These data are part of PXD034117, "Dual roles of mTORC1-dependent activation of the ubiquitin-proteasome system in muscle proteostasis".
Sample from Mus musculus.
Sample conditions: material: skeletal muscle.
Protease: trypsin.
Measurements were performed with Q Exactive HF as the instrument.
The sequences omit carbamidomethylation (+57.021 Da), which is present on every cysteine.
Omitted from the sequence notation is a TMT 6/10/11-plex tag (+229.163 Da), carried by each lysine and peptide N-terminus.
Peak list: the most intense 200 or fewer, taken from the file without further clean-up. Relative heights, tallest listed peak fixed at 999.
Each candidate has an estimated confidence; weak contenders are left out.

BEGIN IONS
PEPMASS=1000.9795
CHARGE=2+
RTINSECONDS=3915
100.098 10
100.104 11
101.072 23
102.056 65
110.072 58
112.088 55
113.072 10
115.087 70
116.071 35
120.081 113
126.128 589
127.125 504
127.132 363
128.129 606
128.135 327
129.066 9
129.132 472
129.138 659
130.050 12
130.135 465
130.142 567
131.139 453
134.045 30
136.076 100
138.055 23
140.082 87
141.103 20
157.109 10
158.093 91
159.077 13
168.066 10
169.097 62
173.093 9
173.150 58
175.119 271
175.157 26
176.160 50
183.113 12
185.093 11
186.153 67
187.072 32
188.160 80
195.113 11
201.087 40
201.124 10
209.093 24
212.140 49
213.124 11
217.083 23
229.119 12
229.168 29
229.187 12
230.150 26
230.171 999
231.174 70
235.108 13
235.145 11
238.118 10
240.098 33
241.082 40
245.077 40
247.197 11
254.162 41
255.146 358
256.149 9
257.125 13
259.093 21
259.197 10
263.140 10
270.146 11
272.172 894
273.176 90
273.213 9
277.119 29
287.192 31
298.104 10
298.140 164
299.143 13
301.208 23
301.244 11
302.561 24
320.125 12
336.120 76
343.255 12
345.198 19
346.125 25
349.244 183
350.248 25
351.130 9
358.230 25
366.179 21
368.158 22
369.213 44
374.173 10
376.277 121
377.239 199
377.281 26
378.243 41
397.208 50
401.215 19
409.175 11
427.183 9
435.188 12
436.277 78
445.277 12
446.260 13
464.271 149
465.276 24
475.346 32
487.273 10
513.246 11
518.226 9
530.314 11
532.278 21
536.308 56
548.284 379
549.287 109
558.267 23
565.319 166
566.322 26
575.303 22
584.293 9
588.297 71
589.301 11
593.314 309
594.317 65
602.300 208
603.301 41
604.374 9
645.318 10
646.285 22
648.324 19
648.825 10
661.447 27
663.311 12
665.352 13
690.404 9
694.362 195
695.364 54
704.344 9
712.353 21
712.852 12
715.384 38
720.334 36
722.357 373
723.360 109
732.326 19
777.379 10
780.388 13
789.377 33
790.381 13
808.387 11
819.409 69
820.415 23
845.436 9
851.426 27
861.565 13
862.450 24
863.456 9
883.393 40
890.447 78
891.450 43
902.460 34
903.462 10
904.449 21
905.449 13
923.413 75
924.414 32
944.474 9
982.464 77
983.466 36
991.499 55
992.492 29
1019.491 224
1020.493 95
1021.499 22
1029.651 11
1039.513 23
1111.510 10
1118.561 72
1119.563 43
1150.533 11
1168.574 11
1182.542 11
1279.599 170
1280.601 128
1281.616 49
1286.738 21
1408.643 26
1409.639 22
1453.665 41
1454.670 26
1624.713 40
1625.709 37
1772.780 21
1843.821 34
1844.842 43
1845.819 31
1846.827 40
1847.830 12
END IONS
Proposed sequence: FSEEPAEVYGDFEPR (very strong)
Formula: C88[13C]4H130N19[15N]O30; Theoretical neutral mass: 1999.9366 Da; Explained intensity: 82%; Cleavages seen: 14 of 14; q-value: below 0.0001; Precursor neutral mass: 1999.944 Da
Identified fragments:
ion	m/z
imm E	102.056
imm R-NH3	112.088
imm F	120.081
reporter	126.128
reporter	127.125
reporter	127.132
reporter	128.129
reporter	128.135
reporter	129.132
reporter	129.138
reporter	130.135
reporter	130.142
reporter	131.139
imm Y	136.076
int PA-CO	141.103
y1-H2O	157.109
y1-NH3	158.093
int PA	169.097
int AE-CO	173.093
y1	175.119
int AE	201.087
int EV-CO	201.124
int SE	217.083
int EV	229.119
cleaved tag	230.171
cleaved tag iso1	231.174
int VY-CO	235.145
int EE-H2O	241.082
y2-H2O	254.162
y2-NH3	255.146
y2-NH3 iso1	256.149
int EE	259.093
int VY	263.140
y2	272.172
y2 iso1	273.176
int FE	277.119
int EPA	298.140
int EPA iso1	299.143
int GDF	320.125
int YGD	336.120
int SEE	346.125
a1	349.244
a1 iso1	350.248
int FEP	374.173
b1	377.239
b1 iso1	378.243
int PAEV	397.208
y3	401.215
int EEPA	427.183
int VYGD	435.188
a2	436.277
b2-H2O	446.260
b2	464.271
b2 iso1	465.276
y4	548.284
y4 iso1	549.287
a3	565.319
a3 iso1	566.322
b3-H2O	575.303
b3	593.314
b3 iso1	594.317
y5-NH3	646.285
y5	663.311
a4	694.362
a4 iso1	695.364
b4-H2O	704.344
y6	720.334
b4	722.357
b4 iso1	723.360
b5	819.409
b5 iso1	820.415
a6	862.450
a6 iso1	863.456
y7	883.393
b6	890.447
b6 iso1	891.450
y8	982.464
y8 iso1	983.466
a7	991.499
b7	1019.491
b7 iso1	1020.493
b7 iso2	1021.499
y9	1111.510
b8	1118.561
b8 iso1	1119.563
y10	1182.542
y11	1279.599
y11 iso1	1280.601
y12	1408.643
y12 iso1	1409.639
b11	1453.665
b11 iso1	1454.670
y14	1624.713
y14 iso1	1625.709